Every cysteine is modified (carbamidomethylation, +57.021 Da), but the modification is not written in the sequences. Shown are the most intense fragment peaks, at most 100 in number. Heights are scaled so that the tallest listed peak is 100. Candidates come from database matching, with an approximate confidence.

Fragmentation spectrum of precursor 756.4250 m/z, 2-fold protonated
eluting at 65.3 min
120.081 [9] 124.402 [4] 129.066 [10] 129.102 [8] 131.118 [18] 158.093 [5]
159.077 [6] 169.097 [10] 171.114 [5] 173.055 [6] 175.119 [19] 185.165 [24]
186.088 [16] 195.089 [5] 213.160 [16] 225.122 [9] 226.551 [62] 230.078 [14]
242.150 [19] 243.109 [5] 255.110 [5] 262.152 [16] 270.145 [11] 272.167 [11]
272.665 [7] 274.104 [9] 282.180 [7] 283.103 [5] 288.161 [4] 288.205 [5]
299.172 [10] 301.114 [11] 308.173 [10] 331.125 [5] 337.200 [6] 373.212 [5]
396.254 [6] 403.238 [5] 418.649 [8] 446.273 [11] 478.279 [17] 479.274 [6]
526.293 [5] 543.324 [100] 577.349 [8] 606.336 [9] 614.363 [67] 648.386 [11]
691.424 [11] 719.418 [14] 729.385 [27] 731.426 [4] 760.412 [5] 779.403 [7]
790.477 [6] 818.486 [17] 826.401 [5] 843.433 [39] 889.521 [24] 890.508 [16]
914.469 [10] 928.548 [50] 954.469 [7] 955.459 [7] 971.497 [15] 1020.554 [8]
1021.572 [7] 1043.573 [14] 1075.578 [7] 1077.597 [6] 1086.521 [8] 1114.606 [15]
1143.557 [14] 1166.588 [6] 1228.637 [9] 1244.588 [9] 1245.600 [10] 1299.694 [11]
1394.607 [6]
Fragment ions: 175.119 = y1; 288.205 = y2; 928.548 = y8; 1043.573 = y9; 1114.606 = y10; 1299.694 = y12; 213.160 = b2; 158.093 = y1-NH3; 185.165 = a2
Putative peptide: IVANADPTESLILR [0.99]
Monoisotopic mass: 1510.8355 Da | Share of listed intensity explained: 15% | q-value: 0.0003 | Precursor neutral mass: 1510.835 Da | Stretches of unproven order: I1-V2, A3-N4, P7-I12
Further peaks fit a co-eluting peptide: LQGLGHLVAMTGDGANDAPALSR [z=3] - 242.150 = b2; 262.152 = y2; 299.172 = b3; 446.273 = y4; 543.324 = y5; 606.336 = b6; 614.363 = y6; 719.418 = b7; 729.385 = y7; 818.486 = b8; 843.433 = y8; 889.521 = b9; 914.469 = y9; 971.497 = y10; 1086.521 = y11; 1244.588 = y13

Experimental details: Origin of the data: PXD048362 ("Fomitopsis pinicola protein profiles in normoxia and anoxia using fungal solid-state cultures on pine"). The sample derives from Fomitopsis pinicola. Proteolysis was carried out with trypsin. Measured on Orbitrap Exploris 480.